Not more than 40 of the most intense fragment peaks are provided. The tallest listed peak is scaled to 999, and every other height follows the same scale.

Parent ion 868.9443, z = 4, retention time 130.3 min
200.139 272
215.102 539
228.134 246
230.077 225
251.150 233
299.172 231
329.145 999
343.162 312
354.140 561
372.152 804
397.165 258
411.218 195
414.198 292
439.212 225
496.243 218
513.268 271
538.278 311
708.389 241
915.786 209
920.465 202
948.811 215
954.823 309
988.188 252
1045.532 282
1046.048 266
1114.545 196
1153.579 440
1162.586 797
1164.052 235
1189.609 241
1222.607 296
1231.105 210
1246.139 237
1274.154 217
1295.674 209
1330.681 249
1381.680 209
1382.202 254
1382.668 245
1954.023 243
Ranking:
#1 VDNLAVVMGLHPDYFTSFWRLHYLLLHTD (good, 90%)
Matched intensity: 59%
Bonds covered: 7 of 28
Neutral mass: 3471.748 Da
Order not shown by the fragments: V1-D2, L4-A5, V6-L10, P12-Y23, H27-D29
Annotated peaks:
200.139 272 (internal-NL-CO)
215.102 539 (b(2))
228.134 246 (internal-NL)
230.077 225 (internal-DN)
251.150 233 (internal-LH)
299.172 231 (internal-NLA)
329.145 999 (b(3))
343.162 312 (internal-DNL)
354.140 561 (y(3)-H2O)
372.152 804 (y(3))
397.165 258 (?)
411.218 195 (?)
414.198 292 (internal-DNLA)
439.212 225 (internal-MGLH)
496.243 218 (b(5)-NH3)
513.268 271 (b(5))
538.278 311 (?)
708.389 241 (?)
915.786 209 (?)
920.465 202 (?)
948.811 215 (?)
954.823 309 (?)
988.188 252 (?)
1045.532 282 (?)
1046.048 266 (?)
1114.545 196 (?)
1153.579 440 (y(18)-H2O^2)
1162.586 797 (y(18)^2)
1164.052 235 (?)
1189.609 241 (?)
1222.607 296 (b(21)-H2O^2)
1231.105 210 (y(19)^2)
1246.139 237 (?)
1274.154 217 (?)
1295.674 209 (?)
1330.681 249 (?)
1381.680 209 (b(23)^2)
1382.202 254 (?)
1382.668 245 (?)
1954.023 243 (?)

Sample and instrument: The specimen is from Homo sapiens. Sample details: strain: HepG2; material: cell lysate; extract: anti-Flag pull-down; time: 24 h after adenovirus. Proteolysis was carried out with trypsin. Spectra were acquired by HCD fragmentation; the instrument was Orbitrap Fusion.